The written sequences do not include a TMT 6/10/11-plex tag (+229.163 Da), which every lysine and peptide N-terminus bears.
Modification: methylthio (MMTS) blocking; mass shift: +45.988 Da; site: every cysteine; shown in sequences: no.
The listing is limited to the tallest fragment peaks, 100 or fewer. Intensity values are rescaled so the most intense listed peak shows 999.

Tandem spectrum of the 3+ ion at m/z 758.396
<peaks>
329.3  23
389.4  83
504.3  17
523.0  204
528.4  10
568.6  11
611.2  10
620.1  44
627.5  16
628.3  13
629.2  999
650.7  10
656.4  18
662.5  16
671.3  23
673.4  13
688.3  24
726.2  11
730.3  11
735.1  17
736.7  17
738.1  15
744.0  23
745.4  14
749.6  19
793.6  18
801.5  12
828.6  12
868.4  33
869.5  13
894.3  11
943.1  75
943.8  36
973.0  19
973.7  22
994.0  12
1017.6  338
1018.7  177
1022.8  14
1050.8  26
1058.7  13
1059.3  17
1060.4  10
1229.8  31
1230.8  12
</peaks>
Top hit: VTGWGATDPDSLRPSDTLR
Confidence: 99%
Mods: only the fixed ones; Theoretical neutral mass: 2272.1651 Da; Intensity explained: 78%; Backbone bonds with an ion: 5 of 18; Source protein: Granzyme K (GZMK, P49863); Residues the ladder does not order: T2-D8, P9-D10, S11-R13, P14-D16, T17-R19
Peak annotations: 329.3: b1; 389.4: y3; 523.0: y9++; 620.1: y11-H2O++; 629.2: y11++; 688.3: y6; 943.1: b16++; 1017.6: b8; 1018.7: b8 isotope; 1229.8: b10; 1230.8: b10 isotope

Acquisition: Sampled organism(s): Homo sapiens. The peptides result from digestion with trypsin. Instrument and fragmentation method: Orbitrap Fusion Lumos, CID. Fragment tolerance: 0.5 m/z.